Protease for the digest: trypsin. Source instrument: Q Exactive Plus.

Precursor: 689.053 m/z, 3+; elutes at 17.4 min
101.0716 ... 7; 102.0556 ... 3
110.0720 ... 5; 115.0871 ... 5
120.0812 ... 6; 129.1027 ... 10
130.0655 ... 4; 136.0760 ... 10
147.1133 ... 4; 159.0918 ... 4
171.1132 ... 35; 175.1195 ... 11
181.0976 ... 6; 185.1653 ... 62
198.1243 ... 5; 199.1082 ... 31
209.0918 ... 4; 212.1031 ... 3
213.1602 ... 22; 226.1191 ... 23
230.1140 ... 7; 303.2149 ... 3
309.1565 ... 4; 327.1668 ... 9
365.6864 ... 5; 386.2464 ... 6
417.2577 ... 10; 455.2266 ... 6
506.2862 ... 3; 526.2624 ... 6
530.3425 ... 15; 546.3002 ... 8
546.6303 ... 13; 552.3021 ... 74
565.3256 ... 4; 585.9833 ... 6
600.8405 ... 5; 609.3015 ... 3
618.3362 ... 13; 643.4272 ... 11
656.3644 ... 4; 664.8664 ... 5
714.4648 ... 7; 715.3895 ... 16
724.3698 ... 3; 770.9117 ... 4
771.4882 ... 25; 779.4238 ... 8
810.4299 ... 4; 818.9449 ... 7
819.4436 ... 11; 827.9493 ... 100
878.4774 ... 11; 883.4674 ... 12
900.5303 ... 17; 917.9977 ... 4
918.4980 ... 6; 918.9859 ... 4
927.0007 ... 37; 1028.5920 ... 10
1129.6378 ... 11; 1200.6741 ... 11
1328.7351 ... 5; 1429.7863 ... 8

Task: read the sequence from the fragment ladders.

Precursor record: m/z 689.053 | charge 3+ | neutral mass 2064.137 Da.

y-ion series, C-terminus onward, starting at 19.018 (water plus a proton):
y1 175.1195: +156.1017 = R
y2 303.2149: +128.0954 = K
y3 417.2577: +114.0428 = N
y4 530.3425: +113.0848 = L/I
y5 643.4272: +113.0847 = L/I
y6 714.4648: +71.0376 = A
y7 771.4882: +57.0234 = G
y8 900.5303: +129.0421 = E
y9 1028.5920: +128.0617 = Q
y10 1129.6378: +101.0458 = T
y11 1200.6741: +71.0363 = A
y12 1328.7351: +128.0610 = Q
y13 1429.7863: +101.0512 = T
Last y -> MH+ (whole peptide): 635.36 = a gap that this step does not resolve

So far the sequence reads [635.36]TQATQEGALLNKR, with masses in place of the unread parts. L = Leu or Ile.

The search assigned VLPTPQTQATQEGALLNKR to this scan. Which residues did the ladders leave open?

635.36 = VLPTPQ (calculated 635.364)
The whole peptide comes to 2064.133 Da, against 2064.137 measured.

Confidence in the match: 0.99
Peak assignments:
ion	m/z
y15 2+	827.9493
a2	185.1653
y17 2+	927.0007
int. PT-CO	171.1132
int. PT	199.1082
y7	771.4882
int. PQ	226.1191
b2	213.1602
y8	900.5303
y13 2+	715.3895
y4	530.3425
y17 3+	618.3362
y15-NH3 2+	819.4436
y5	643.4272
y10	1129.6378
y1	175.1195
y11	1200.6741
y16 2+	878.4774
y9	1028.5920
y3	417.2577
int. TPQ	327.1668
y13	1429.7863
y14 2+	779.4238
immonium Q	101.0716
y15-H2O 2+	818.9449
int. QT	230.1140
y6	714.4648
y17-H2O 2+ 13C	918.4980
int. PQTQA	526.2624
int. PT-H2O	181.0976
y16 3+	585.9833
int. PQTQ	455.2266
y7 2+	386.2464
y12	1328.7351
y12 2+	664.8664
int. PQ-CO	198.1243
y11 2+	600.8405
y17-H2O 2+	917.9977
int. TPQ-H2O	309.1565
y14-NH3 2+	770.9117
y10 2+	565.3256
immonium E	102.0556
y9-NH3 2+	506.2862
y2	303.2149
int. QT-H2O	212.1031